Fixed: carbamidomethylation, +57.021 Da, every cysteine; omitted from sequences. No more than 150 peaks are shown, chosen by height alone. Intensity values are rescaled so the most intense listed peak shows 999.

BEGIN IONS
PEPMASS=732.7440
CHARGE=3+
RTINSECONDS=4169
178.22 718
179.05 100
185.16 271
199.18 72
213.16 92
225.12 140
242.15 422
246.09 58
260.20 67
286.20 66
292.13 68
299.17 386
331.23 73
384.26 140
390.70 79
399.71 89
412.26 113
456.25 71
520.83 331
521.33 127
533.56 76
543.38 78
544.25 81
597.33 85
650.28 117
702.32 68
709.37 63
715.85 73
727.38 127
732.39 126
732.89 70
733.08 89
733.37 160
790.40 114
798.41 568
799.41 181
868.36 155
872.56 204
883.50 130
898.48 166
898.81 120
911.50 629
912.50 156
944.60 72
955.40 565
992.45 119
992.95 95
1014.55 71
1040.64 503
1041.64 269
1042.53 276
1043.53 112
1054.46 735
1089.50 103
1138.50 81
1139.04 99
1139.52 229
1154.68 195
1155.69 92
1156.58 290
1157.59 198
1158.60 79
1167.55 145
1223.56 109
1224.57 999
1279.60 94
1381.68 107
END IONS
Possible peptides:
1. RPISADSAIMNPASK(+114.04)VIALK [90%]
Modified residues: a diglycine remnant of ubiquitin on K15 | Molecular formula: C95H166N28O29S | Monoisotopic mass: 2195.2096 Da | Mass error: +0.2 ppm | Share of listed intensity explained: 38% | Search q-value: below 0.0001 | Source protein: Clathrin heavy chain 1 (CLTC, Q00610) | Order not shown by the fragments: R1-S7, P12-A13, S14-K15, V16-I17, L19-K20
Peak identities:
y2: 260.20
y3: 331.23
b8-H2O++: 390.70
b8++: 399.71
b9++: 456.25
y9++: 520.83
y9++ isotope: 521.33
y5: 543.38
int. PASK(+114.04)V: 597.33
b7-H2O: 709.37
b7: 727.38
b8: 798.41
b8 isotope: 799.41
y7: 872.56
a9: 883.50
b9: 911.50
b9 isotope: 912.50
a10: 1014.55
y9: 1040.64
y9 isotope: 1041.64
b10: 1042.53
b10 isotope: 1043.53
y10: 1154.68
y10 isotope: 1155.69
b11: 1156.58

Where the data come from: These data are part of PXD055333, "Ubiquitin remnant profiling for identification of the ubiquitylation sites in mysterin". Organism(s): Homo sapiens. Recorded for this sample: strain: HEK293T; material: cells; genotype: mysterin wild type overexpression; extract: K-ε-GG ubiquitin remnant peptide enrichment. The peptides result from digestion with trypsin. Instrument used: Orbitrap Fusion Lumos. Fragmentation used: HCD.